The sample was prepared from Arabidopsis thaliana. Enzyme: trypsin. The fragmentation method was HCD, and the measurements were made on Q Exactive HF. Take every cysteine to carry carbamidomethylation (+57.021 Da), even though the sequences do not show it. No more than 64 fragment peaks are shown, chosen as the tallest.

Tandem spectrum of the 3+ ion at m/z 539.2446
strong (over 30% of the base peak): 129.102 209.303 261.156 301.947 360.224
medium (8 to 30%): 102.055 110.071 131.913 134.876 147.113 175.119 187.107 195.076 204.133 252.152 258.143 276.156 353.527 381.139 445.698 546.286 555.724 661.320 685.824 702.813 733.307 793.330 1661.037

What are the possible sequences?
NPELRDDDDGEVGGK - 0.99

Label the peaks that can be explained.
102.055 -> imm. E | 129.102 -> y1-H2O | 147.113 -> y1 | 187.107 -> y2-NH3 | 195.076 -> b2-NH3 | 204.133 -> y2 | 261.156 -> y3 | 360.224 -> y4 | 546.286 -> y6 | 555.724 -> b10-NH3++ | 661.320 -> y7 | 702.813 -> y13++

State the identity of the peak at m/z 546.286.
That peak, m/z 546.286, is y6: the last 6 residues (GEVGGK), charge 1+.